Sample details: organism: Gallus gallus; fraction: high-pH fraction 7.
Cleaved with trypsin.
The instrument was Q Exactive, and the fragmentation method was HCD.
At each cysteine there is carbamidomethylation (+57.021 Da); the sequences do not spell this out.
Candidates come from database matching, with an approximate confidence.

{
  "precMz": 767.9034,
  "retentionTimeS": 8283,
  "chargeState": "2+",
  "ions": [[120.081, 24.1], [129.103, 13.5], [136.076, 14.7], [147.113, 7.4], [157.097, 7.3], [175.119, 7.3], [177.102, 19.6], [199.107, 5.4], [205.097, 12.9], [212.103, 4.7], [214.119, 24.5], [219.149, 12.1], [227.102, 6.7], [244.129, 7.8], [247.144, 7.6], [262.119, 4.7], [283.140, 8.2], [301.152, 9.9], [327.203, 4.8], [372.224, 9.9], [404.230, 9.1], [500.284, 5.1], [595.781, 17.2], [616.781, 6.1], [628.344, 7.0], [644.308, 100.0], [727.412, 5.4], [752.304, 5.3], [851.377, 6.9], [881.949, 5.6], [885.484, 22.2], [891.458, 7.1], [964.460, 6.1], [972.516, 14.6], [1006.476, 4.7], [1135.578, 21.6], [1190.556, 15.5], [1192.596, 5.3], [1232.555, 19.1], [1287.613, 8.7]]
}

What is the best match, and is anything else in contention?
- GVSGVYSPGDLVWAK (90%)

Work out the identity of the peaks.
129.103 (a2); 136.076 (Imm-Y); 147.113 (y1); 157.097 (b2); 244.129 (b3); 283.140 (b4-H2O); 301.152 (b4); 404.230 (y3); 885.484 (y8); 972.516 (y9); 1135.578 (y10)
Probable co-eluting peptide: VFPPEIVEQMGCK/2 at m/z 767.38, with 247.144 (b2); 752.304 (y6); 851.377 (y7); 964.460 (y8); 1190.556 (y10); 1287.613 (y11)